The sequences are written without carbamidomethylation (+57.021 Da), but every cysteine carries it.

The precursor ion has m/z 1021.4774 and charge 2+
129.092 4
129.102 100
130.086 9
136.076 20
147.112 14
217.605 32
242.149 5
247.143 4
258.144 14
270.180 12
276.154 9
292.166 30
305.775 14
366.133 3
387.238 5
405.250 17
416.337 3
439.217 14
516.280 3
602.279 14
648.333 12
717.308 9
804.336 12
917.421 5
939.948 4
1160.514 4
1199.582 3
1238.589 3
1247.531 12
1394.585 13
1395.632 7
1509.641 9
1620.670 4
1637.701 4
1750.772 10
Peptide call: YKLQDFSDQLSDYYEK
Probability: 99%
Monoisotopic mass: 2040.9317 Da | Precursor error: +4.2 ppm | Intensity explained: 81% | Order not fixed by the main ion series: D8-Q9
Peak labels:
y1-H2O: 129.102
y1-NH3: 130.086
imm. Y: 136.076
y1: 147.112
int LQ: 242.149
y2-H2O: 258.144
y2: 276.154
b2: 292.166
b3-H2O: 387.238
b3: 405.250
y3: 439.217
b4-NH3: 516.280
y4: 602.279
b5: 648.333
y5: 717.308
y6: 804.336
y7: 917.421
y15++: 939.948
y9: 1160.514
b10: 1238.589
y10: 1247.531
y11: 1394.585
y12: 1509.641
y13-NH3: 1620.670
y13: 1637.701
y14: 1750.772

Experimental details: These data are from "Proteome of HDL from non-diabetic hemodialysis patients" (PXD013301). The biological material was derived from Homo sapiens. Conditions of this sample: material: HDL from plasma; clinical group: healthy control (potential kidney donor). Protease used: trypsin. Data were collected on Q Exactive.